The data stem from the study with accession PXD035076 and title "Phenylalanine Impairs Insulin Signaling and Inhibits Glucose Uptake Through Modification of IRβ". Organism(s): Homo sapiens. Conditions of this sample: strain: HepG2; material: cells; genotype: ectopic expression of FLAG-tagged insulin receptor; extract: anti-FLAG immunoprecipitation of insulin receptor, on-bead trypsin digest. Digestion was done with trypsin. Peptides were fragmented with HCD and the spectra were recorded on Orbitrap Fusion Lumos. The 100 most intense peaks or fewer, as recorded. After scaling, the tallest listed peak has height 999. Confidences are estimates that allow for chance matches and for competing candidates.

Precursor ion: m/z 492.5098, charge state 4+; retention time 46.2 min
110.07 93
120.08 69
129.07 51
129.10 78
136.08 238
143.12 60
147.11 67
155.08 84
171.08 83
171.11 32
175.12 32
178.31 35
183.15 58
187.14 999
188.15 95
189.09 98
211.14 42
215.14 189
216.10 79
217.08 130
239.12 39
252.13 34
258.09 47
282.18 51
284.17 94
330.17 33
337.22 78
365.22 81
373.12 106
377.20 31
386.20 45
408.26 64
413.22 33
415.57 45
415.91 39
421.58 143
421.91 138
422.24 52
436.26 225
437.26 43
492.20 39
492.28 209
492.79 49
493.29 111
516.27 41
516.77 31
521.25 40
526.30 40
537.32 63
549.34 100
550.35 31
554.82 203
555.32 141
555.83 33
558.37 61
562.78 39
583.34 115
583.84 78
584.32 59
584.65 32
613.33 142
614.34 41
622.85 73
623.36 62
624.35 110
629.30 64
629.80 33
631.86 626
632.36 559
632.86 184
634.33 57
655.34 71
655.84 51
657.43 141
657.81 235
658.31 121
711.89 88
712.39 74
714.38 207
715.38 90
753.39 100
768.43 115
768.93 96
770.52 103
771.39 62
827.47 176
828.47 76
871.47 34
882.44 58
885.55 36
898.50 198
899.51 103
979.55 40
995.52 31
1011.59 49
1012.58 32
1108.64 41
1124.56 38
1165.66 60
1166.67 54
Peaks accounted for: y1 = 147.11, y4 = 537.32, y5 = 624.35, y6 = 753.39, y6^2 = 377.20, y7 = 882.44, y8 = 995.52, y9 = 1124.56, y9^2 = 562.78, y10^2 = 655.34, y11^2 = 711.89, y12^2 = 768.43, y14^3 = 584.32, b2 = 217.08, y1-H2O = 129.10, a2 = 189.09, imm. F = 120.08, y10^2 13C = 655.84, y11^2 13C = 712.39, y12^2 13C = 768.93
First choice: TDSQILK(+57.02)ELEESSFRK
ID confidence: high
Elemental formula: C84H139N23O31
Calculated mass: 1966.0007 Da
Error: +4.8 ppm
Explained intensity: 15%
Bond coverage: 11 of 15
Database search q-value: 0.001
Protein match: Insulin receptor (INSR, P06213)
Protein's organism: Homo sapiens
Observed mass: 1966.010 Da